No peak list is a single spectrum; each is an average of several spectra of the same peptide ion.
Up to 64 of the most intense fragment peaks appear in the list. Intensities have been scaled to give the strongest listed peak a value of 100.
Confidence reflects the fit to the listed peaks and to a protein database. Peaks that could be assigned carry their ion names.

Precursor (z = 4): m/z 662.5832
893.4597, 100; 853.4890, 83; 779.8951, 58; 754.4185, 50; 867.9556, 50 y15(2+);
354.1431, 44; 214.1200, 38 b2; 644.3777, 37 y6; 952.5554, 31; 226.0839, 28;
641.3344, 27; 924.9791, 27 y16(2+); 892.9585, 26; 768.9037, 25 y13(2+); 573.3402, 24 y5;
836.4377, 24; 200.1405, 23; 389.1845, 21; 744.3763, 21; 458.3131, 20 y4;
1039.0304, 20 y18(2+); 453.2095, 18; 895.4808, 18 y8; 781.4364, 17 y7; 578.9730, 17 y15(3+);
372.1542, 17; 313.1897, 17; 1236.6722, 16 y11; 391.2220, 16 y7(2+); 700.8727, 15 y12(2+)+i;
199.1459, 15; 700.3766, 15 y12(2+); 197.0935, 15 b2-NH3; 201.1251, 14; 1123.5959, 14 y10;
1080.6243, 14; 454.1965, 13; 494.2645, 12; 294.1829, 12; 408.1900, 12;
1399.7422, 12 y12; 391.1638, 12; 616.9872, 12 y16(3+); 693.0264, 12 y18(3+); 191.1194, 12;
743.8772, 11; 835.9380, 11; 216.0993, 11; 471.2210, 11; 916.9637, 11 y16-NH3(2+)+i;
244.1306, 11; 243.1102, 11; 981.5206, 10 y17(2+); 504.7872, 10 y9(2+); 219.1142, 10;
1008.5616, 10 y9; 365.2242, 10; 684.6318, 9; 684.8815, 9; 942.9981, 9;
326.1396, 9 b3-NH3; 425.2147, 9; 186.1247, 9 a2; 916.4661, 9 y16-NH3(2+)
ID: VNEN(deam)LDINPTHYLDINHADIVAR
Assignment confidence: strong, 95%
PTMs: deamidation on N4
Formula: C115H179N33O39
Monoisotopic mass: 2646.3038 Da
Explained intensity: 37%
Organism: Escherichia coli
Residues whose order the peaks leave open: V1-N2, E3-L5, P9-T10, I20-R23

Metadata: Species sampled: Escherichia coli. Fragmentation technique: HCD.